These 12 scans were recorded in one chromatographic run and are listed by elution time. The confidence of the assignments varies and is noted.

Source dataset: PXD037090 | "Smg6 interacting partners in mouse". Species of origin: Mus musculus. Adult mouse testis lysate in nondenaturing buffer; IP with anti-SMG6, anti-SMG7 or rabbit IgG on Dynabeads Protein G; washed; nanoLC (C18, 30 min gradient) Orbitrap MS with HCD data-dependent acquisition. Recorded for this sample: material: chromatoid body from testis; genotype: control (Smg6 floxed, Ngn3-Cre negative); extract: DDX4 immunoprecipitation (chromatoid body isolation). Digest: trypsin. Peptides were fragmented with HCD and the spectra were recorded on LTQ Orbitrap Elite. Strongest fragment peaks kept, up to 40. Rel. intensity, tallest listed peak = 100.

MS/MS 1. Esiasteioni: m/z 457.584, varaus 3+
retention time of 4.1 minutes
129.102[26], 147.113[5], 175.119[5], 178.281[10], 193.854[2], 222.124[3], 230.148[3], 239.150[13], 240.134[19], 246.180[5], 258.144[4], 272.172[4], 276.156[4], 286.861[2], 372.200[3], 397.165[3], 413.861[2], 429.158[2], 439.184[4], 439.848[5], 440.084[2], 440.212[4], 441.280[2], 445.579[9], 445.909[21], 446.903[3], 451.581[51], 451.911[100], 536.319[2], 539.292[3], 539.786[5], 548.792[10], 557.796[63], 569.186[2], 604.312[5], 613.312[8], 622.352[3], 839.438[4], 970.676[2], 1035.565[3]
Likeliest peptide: unassigned

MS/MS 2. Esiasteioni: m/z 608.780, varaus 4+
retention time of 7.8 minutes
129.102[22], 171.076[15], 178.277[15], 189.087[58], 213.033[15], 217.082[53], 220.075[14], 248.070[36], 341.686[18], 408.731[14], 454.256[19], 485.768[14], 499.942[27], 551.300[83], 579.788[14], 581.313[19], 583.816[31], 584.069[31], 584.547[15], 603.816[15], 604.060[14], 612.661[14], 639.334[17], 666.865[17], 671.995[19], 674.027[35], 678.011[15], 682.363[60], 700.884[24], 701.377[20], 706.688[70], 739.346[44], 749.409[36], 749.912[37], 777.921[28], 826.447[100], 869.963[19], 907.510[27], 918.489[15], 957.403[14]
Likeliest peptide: unassigned

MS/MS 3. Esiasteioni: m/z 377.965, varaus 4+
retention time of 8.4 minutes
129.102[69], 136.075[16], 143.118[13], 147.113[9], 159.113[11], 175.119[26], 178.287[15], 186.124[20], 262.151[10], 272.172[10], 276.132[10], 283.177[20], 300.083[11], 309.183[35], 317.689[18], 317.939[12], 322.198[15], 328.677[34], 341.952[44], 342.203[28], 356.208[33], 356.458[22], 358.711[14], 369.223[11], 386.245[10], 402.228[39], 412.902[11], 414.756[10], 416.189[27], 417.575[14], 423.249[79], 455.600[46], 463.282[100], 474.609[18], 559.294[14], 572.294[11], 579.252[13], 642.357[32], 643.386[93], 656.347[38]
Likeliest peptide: unknown

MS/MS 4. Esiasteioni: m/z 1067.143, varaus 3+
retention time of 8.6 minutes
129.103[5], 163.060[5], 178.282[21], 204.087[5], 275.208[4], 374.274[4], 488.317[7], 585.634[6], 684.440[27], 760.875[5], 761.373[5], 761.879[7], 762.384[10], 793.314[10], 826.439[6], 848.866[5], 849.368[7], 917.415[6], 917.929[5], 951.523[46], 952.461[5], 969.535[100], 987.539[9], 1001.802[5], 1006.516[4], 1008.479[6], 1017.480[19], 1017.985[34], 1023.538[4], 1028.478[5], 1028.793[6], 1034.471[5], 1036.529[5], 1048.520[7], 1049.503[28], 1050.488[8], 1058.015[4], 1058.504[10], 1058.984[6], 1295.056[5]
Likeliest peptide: unidentified

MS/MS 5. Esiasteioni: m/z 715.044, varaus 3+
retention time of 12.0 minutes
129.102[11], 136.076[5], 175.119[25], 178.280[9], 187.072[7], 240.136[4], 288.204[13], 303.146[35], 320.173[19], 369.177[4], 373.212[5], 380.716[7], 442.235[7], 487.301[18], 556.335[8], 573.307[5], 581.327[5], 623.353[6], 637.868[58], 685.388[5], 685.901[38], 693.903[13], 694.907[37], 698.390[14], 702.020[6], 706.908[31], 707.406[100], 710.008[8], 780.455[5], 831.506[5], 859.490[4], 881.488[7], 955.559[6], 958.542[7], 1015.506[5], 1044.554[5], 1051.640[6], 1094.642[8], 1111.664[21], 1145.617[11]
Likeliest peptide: RGPGVGVHVPATPQGSPMKDR - uncertain
Ions assigned:
ion	m/z
y1+	175.12
y9+	1015.51
b7+	623.35
b8++	380.72
b9+	859.49

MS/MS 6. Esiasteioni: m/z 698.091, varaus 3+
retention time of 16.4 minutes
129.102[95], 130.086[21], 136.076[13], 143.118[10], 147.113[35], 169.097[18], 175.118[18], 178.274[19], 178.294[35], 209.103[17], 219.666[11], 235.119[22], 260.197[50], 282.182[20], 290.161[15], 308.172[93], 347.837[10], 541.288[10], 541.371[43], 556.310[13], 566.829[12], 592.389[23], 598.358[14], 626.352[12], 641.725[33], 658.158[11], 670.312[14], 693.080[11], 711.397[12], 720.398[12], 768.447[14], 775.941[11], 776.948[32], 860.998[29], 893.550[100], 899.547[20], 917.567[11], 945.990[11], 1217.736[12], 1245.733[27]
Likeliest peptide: no peptide assigned

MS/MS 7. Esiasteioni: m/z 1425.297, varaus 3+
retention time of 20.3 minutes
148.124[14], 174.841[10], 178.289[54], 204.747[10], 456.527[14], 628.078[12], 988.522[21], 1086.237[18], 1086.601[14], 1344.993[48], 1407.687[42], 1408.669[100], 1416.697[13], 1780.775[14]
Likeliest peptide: unknown

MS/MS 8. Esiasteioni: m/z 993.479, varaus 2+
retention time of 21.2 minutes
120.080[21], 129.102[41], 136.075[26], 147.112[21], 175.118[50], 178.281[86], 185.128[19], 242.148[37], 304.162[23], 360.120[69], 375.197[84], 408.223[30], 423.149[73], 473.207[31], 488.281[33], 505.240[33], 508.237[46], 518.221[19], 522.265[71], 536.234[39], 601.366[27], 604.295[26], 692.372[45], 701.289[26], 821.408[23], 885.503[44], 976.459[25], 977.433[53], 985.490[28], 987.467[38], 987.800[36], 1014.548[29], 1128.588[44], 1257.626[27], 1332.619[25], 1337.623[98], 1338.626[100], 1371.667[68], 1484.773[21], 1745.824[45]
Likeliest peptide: unidentified

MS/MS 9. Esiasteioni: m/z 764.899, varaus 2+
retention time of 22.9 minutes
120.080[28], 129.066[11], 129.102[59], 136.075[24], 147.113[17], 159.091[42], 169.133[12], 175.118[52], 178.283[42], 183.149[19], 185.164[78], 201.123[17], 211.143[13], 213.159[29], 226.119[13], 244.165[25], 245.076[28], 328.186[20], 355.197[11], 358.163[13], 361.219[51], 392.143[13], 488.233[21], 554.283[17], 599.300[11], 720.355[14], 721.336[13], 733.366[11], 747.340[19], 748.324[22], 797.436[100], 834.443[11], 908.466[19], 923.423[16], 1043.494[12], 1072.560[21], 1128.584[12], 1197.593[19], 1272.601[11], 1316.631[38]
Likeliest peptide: unknown

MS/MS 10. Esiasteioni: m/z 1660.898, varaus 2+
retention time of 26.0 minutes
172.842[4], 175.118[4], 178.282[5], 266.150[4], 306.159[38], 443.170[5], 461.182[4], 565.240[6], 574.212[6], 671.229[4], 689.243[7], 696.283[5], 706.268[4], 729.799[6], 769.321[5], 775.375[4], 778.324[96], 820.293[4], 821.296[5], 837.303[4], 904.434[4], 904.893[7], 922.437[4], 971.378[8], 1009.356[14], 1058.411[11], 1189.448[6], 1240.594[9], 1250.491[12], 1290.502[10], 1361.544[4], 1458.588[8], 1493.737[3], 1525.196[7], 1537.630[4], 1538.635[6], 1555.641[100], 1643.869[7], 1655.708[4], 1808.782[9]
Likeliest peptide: unidentified

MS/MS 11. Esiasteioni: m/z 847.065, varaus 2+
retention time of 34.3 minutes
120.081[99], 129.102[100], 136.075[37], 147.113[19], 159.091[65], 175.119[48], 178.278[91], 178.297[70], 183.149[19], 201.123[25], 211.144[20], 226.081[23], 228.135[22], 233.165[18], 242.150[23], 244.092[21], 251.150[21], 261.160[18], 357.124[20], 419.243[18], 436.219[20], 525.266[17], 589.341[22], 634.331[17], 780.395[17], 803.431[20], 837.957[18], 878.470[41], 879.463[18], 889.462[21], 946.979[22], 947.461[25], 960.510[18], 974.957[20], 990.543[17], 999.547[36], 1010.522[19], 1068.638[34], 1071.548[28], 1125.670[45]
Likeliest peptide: unidentified

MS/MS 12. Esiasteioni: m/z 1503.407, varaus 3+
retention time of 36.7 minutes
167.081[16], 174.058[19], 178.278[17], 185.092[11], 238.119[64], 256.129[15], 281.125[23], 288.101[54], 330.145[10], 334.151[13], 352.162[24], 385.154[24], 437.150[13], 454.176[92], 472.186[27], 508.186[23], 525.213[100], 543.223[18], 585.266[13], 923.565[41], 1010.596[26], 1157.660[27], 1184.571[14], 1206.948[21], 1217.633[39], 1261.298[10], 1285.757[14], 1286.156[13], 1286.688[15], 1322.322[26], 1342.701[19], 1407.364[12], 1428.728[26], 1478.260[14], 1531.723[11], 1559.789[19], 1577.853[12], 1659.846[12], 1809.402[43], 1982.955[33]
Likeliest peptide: no reliable match